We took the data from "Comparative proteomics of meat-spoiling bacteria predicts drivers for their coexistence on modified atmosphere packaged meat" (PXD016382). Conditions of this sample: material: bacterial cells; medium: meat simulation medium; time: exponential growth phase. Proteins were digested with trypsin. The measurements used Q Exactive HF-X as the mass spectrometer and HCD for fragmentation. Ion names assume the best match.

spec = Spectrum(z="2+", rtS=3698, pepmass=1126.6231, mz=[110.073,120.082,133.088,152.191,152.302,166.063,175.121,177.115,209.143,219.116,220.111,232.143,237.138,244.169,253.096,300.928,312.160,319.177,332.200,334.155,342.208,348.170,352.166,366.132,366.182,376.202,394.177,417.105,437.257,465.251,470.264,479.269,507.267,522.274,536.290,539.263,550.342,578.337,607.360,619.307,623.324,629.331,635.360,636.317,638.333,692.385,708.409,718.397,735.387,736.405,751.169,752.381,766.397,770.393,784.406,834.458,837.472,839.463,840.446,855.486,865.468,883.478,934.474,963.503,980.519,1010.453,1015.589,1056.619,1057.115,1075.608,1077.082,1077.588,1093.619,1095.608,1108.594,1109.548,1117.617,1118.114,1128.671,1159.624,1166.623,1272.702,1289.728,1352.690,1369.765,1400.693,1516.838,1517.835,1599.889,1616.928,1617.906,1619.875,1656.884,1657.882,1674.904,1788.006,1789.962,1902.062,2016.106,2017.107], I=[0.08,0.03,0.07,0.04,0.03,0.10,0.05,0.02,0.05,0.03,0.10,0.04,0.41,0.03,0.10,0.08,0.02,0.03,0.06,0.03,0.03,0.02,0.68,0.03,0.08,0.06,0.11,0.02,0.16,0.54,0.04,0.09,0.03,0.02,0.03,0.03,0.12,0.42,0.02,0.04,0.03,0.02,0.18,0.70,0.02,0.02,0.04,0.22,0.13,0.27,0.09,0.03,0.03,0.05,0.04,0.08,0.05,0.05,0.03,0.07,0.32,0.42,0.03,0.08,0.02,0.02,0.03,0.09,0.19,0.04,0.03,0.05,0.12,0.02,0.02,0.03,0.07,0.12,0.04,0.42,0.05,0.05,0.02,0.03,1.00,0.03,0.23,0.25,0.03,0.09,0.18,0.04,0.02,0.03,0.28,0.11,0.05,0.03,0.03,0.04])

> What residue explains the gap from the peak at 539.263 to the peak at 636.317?
Delta = 97.054; match: proline (P) (residue mass 97.053).

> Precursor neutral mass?
Applying (m/z − 1.00728) × 2 yields 2251.232 Da.

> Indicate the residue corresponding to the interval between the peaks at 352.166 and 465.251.
The distance between the peaks is 113.085, which fits the residue mass of leucine or isoleucine (L/I), 113.084.

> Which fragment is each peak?
175.121: y1 +R | 232.143: y2 +G | 319.177: y3 +S | 376.202: y4 +G | 539.263: y5 +Y | 636.317: y6 +P | 735.387: y7 +V | 834.458: y8 +V | 963.503: y9 +E | 1159.624: y11 +PV | 1272.702: y12 +L | 1369.765: y13 +P | 1516.838: y14 +F | 1674.904: y16 +GT | 1788.006: y17 +L | 2016.106: y19 +DI | 1077.082: y20^2 +H | 237.138: b2 +VH | 352.166: b3 +D | 465.251: b4 +I | 578.337: b5 +L | 635.360: b6 +G | 736.405: b7 +T | 883.478: b8 +F | 1093.619: b10 +PL | 1289.728: b12 +PV | 1616.928: b15 +EVV | 1599.889: y15-H2O | 1656.884: y16-H2O | 1657.882: y16-NH3 | 334.155: b3-H2O | 718.397: b7-H2O | 865.468: b8-H2O | 1075.608: b10-H2O | 209.143: a2 | 437.257: a4 | 550.342: a5 | 607.360: a6 | 708.409: a7 | 855.486: a8 | 1117.617: p-H2O^2 | 1118.114: p-NH3^2 | 253.096: int(HD) | 342.208: int(DIL) | 366.182: int(HDI) | 479.269: int(HDIL) | 110.073: imm. H | 120.082: imm. F | 1077.588: y20^2 isotope | 1517.835: y14 isotope | 2017.107: y19 isotope

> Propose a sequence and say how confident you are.
VHDILGTFPLPVEVVPYGSGR
Confidence: 99%

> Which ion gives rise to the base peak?
At m/z 1369.765 the ion is y13, which denotes the last 13 residues (PLPVEVVPYGSGR), charge 1+.

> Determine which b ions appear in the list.
b2, b3, b4, b5, b6, b7, b8, b10, b12 and b15.

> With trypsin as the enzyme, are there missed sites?
Count: 0.